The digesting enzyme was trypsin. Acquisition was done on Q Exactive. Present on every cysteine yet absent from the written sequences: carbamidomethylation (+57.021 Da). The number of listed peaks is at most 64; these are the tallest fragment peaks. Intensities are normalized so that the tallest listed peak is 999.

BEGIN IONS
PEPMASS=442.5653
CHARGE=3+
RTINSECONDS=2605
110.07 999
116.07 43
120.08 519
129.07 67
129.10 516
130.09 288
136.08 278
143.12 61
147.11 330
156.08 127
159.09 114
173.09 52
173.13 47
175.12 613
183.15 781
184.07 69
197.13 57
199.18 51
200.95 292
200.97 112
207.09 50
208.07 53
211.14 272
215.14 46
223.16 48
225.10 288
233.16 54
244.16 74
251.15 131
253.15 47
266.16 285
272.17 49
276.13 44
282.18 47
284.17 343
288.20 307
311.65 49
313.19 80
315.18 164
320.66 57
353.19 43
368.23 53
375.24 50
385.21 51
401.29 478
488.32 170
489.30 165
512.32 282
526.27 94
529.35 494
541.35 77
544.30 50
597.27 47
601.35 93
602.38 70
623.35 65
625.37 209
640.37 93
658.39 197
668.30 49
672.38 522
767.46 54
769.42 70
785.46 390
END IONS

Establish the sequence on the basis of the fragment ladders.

The 3+ precursor at m/z 442.5653 corresponds to a neutral mass of 1324.674 Da.

y ions in order from the C-terminus, measured from water plus a proton (19.018):
y1 175.12: +156.10 = R
y2 288.20: +113.08 = L/I
y3 401.29: +113.09 = L/I
y4 529.35: +128.06 = Q
y5 658.39: +129.04 = E
From the final y ion to the whole peptide (MH+): 667.29 = a gap of unknown composition

b ions read from the N-terminal end; the starting point is a proton (1.007):
b2 225.10: +224.09 = a gap that could be H + S
b3 353.19: +128.09 = K
b5 597.27: +244.08 = a gap that could be D + E, or M(+15.99) + P
b6 668.30: +71.03 = A

Together the steps give <gap 224.09>K<gap 244.08>AEQLLR, with each open stretch written as its mass. Each L may be isoleucine.

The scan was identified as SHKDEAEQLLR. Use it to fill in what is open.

224.09 Da is SH, whose residues add up to 224.091.
244.08 Da is DE, whose residues add up to 244.070.
Its calculated mass is 1324.674 Da, and the precursor gives 1324.674.

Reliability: secure, 99%
Ion assignments: {"175.12": "y1", "288.20": "y2", "401.29": "y3", "529.35": "y4", "658.39": "y5", "225.10": "b2", "353.19": "b3", "597.27": "b5", "668.30": "b6", "512.32": "y4-17", "640.37": "y5-18", "207.09": "b2-18", "110.07": "imm(H)"}